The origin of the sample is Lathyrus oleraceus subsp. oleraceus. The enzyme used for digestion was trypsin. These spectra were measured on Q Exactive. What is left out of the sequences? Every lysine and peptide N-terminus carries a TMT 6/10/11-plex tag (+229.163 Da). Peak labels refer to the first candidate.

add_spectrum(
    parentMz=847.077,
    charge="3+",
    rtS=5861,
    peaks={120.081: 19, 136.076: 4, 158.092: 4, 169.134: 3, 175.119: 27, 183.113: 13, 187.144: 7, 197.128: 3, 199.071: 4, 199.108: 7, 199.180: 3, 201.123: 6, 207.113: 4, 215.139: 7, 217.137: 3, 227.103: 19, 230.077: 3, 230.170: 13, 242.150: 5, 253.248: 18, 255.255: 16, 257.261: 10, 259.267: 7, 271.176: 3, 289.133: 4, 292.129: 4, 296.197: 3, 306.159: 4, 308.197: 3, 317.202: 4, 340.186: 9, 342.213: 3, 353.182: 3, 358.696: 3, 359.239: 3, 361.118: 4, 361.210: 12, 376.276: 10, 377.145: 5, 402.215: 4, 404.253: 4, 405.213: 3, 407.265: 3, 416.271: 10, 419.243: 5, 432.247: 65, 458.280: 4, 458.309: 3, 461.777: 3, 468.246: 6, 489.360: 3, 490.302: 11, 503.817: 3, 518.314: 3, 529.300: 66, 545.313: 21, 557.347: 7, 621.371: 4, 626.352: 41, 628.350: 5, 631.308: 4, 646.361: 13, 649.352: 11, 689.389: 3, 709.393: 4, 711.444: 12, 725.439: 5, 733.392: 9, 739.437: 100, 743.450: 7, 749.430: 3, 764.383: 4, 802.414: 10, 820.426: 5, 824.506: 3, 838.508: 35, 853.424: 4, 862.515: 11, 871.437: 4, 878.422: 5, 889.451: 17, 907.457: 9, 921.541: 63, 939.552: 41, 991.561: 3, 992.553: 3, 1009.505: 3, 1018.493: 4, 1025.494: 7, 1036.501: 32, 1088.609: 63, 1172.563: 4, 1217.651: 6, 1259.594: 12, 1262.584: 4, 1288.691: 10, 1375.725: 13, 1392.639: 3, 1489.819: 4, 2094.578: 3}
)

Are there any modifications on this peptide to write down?
No.

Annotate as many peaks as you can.
y1 +R at 175.12; y2 +M at 306.16; y3 +L at 419.24; y4 +V at 518.31; y5 +M at 649.35; y6 +D at 764.38; y7 +N at 878.42; y8 +F at 1025.49; y9 +F at 1172.56; y10 +S at 1259.59; b1 +S at 317.20; b2 +V at 416.27; b3 +E at 545.31; b4 +T at 646.36; b5 +S at 733.39; b6 +S at 820.43; b7 +S at 907.46; b8 +E at 1036.50; y1-NH3 at 158.09; y2-NH3 at 289.13; y3-NH3 at 402.22; b4-H2O at 628.35; b6-H2O at 802.41; b7-H2O at 889.45; b8-H2O at 1018.49; int(NDM) at 361.12; int(FND) at 377.15; imm. F at 120.08; intact tag at 230.17

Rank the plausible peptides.
1. SVETSSSELMSFFNDMVLMR (secure)
Likely also present: MAPPLVTLLSAEPEIQYVALR [z=3] - y3 at 359.24; b2 at 432.25; y4 at 458.31; b3 at 529.30; y5 at 621.37; b4 at 626.35; b5 at 739.44; y6 at 749.43; b6 at 838.51; y7 at 862.52; b7 at 939.55; y8 at 991.56; y9 at 1088.61; y10 at 1217.65; y11 at 1288.69; y12 at 1375.73